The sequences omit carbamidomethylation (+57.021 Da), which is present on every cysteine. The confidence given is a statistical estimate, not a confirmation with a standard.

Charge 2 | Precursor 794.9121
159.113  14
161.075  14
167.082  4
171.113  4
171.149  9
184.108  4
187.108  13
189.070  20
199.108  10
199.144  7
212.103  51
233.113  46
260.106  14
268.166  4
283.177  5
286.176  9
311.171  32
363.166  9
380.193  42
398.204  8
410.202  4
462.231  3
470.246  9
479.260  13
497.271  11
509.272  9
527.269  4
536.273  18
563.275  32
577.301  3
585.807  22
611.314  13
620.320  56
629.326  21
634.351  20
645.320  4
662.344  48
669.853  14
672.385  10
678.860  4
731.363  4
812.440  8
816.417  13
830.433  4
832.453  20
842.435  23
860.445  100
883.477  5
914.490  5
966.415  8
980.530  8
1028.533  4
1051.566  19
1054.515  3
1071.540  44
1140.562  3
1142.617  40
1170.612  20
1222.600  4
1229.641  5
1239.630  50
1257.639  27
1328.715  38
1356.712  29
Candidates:
- GMAFRVPTPNVSVVD: near certain
Chemical formula: C70H113N19O21S | Backbone bonds with an ion: 10 of 14 | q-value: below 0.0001 | Precursor neutral mass: 1587.810 Da
Fragment annotation:
y(2): 233.113
y(8): 830.433
b(2): 189.070
b(3): 260.106
b(5): 563.275
b(6): 662.344
b(8): 860.445
b(10): 1071.540
b(10)++: 536.273
b(11): 1170.612
b(11)++: 585.807
b(12): 1257.639
b(12)++: 629.326
b(13): 1356.712
b(13)++: 678.860
b(6)-NH3: 645.320
b(8)-H2O: 842.435
b(9)-H2O++: 470.246
b(10)-NH3: 1054.515
b(10)-H2O++: 527.269
b(11)-NH3++: 577.301
b(12)-H2O: 1239.630
b(12)-H2O++: 620.320
b(13)-H2O++: 669.853
a(2): 161.075
a(6): 634.351
a(8): 832.453
a(11): 1142.617
a(12): 1229.641
a(13): 1328.715
int(VS-CO): 159.113
int(PT-CO): 171.113
int(VV-CO): 171.149
int(PN-CO): 184.108
int(VS): 187.108
int(PT): 199.108
int(VV): 199.144
int(PN): 212.103
int(VSV-H2O): 268.166
int(VSV): 286.176
int(PNV): 311.171
int(PNVS): 398.204
int(PTPN): 410.202
int(PNVSV): 497.271
int(PTPNV): 509.272

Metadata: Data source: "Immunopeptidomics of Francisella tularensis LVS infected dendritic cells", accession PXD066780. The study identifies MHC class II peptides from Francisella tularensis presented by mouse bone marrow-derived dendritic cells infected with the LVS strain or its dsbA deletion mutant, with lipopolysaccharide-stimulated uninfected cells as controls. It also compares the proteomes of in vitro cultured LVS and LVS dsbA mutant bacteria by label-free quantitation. The peptides under study were measured in the absence of a protease digestion step. The measurements were made on Q Exactive.